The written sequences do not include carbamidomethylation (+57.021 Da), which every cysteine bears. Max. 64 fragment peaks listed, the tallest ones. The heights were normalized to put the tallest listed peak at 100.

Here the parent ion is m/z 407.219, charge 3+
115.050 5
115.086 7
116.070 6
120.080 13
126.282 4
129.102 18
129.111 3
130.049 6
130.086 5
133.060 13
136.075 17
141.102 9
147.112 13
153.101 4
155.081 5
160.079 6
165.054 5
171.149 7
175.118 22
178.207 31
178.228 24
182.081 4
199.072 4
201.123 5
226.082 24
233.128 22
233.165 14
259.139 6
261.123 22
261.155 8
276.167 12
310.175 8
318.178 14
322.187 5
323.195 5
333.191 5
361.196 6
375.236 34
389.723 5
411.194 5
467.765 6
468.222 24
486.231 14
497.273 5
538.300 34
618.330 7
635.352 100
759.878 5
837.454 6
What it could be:
  ENK(gg)VPYVTR - confident
PTMs: a diglycine remnant of ubiquitin on K3; Chemical formula: C53H86N16O17; Theoretical neutral mass: 1218.6357 Da; Matched intensity: 56%; Bond coverage: 6 of 8; Observed mass: 1218.635 Da; Residues the ladder does not order: E1-K3
Assignments: 635.35 = y5 | 538.30 = y4 | 375.24 = y3 | 468.22 = b3-H2O | 226.08 = b2-H2O | 175.12 = y1 | 233.13 = internal PY-CO | 261.12 = internal PY | 136.08 = Y immonium | 318.18 = y5²⁺ | 486.23 = b3 | 276.17 = y2 | 618.33 = y5-NH3 | 259.14 = y2-NH3 | 201.12 = internal VT

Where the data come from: The analysed material came from Homo sapiens. Sample details: strain: HEK293T; material: cells; genotype: mysterin wild type overexpression; extract: K-ε-GG ubiquitin remnant peptide enrichment. Digestion of the proteins employed trypsin. Measured on Orbitrap Fusion Lumos (HCD).